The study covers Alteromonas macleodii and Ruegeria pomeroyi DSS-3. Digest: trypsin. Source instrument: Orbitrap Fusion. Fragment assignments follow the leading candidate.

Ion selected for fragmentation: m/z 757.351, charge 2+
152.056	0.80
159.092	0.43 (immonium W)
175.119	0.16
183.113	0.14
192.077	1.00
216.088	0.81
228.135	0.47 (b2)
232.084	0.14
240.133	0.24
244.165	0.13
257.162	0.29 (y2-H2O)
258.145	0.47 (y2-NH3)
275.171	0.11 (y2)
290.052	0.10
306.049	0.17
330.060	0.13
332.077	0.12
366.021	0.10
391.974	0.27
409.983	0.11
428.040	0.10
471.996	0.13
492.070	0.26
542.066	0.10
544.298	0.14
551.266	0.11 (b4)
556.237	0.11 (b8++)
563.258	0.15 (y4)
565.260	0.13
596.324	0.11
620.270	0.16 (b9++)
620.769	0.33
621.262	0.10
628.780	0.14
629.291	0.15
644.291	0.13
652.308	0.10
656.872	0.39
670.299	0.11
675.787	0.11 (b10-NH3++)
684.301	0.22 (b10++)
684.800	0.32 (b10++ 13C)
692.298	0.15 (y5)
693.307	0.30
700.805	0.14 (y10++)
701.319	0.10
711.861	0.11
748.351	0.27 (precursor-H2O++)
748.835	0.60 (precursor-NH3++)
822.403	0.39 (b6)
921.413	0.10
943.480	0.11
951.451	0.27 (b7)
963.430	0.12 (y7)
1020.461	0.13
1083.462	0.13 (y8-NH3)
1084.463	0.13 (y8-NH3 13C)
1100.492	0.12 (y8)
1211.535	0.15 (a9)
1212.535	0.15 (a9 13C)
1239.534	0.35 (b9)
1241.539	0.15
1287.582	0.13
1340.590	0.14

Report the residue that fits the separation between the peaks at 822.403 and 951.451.
Subtraction gives 129.048, which matches the residue mass of glutamate (E) (129.043).

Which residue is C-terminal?
K = lysine.

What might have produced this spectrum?
LNWHRDEC(cam)QQK
Est. probability: 99%

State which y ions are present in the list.
y2, y4, y5, y7, y8 and y10.

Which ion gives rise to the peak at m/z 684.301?
The peak at m/z 684.301 is assigned to b10++, which represents the first 10 residues (LNWHRDECQQ), charge 2+.

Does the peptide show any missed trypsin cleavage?
Cleavage did not occur after R5; the total is 1.

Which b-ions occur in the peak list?
b2, b4, b6, b7, b8, b9 and b10.